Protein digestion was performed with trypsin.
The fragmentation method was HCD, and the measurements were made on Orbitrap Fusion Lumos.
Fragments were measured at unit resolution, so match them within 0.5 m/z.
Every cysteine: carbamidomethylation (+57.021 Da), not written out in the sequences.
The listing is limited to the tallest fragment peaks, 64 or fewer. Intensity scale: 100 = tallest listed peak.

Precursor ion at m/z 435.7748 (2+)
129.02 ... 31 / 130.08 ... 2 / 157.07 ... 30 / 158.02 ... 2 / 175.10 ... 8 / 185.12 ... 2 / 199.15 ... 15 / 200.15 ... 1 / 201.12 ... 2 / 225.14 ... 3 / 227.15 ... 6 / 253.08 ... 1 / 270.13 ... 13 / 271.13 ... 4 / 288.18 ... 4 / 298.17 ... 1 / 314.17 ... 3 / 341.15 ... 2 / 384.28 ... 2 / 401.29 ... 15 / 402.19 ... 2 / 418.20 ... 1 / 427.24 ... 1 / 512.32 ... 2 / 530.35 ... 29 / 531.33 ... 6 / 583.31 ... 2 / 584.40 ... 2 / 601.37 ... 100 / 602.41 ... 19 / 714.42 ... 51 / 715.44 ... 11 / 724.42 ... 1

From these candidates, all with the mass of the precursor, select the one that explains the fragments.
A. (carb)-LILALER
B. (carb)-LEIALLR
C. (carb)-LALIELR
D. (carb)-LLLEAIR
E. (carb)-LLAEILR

Selected: E, (carb)-LLAEILR. Matched ions (b and y): 5 for A, 6 for B, 7 for C, 8 for D and 10 for E.

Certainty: 0.85
Annotated peaks:
- y1, 175.10
- y2, 288.18
- y3, 401.29
- y4, 530.35
- y5, 601.37
- y6, 714.42
- b1, 157.07
- b2, 270.13
- b3, 341.15
- y4-H2O, 512.32
- y5-NH3, 584.40
- a1, 129.02
- y3 13C, 402.19
- y4 13C, 531.33
- y5 13C, 602.41
- y6 13C, 715.44